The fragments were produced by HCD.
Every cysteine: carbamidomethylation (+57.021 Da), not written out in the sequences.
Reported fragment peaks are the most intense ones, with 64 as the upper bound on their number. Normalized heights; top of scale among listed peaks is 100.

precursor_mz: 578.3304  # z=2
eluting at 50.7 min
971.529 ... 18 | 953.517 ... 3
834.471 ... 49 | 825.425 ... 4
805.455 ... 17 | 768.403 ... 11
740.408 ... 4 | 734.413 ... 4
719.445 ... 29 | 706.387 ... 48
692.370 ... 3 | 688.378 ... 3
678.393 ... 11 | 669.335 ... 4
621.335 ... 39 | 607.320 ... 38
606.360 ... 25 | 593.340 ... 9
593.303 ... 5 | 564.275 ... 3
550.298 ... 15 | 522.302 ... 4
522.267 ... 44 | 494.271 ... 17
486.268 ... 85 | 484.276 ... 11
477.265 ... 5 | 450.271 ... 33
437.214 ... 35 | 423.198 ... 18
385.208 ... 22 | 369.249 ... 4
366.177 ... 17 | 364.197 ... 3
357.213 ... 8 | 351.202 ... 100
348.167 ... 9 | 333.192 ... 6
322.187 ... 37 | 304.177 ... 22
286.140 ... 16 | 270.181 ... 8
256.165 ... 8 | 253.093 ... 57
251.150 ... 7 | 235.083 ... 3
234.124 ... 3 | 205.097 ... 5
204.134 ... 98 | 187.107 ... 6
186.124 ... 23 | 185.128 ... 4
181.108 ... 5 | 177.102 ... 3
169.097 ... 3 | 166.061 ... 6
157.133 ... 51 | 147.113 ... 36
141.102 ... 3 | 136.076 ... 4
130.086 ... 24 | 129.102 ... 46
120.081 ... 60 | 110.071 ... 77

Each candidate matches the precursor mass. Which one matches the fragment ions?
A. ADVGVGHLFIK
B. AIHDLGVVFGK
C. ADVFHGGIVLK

Option B.

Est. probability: 0.99
Peaks accounted for: 147.113 y1 +K, 204.134 y2 +G, 351.202 y3 +F, 450.271 y4 +V, 606.360 y6 +GV, 719.445 y7 +L, 834.471 y8 +D, 971.529 y9 +H, 486.268 y9++, 185.128 b2 +AI, 322.187 b3 +H, 437.214 b4 +D, 550.298 b5 +L, 607.320 b6 +G, 706.387 b7 +V, 805.455 b8 +V, 129.102 y1-H2O, 130.086 y1-NH3, 186.124 y2-H2O, 187.107 y2-NH3, 333.192 y3-H2O, 953.517 y9-H2O, 477.265 y9-H2O++, 304.177 b3-H2O, 688.378 b7-H2O, 157.133 a2, 522.302 a5, 678.393 a7, 177.102 FG-CO internal, 205.097 FG internal, 251.150 IH internal, 253.093 HD internal, 256.165 GVV internal, 270.181 LGV internal, 286.140 DLG internal, 366.177 IHD internal, 369.249 LGVV internal, 385.208 DLGV internal, 423.198 HDLG internal, 110.071 imm H, 120.081 imm F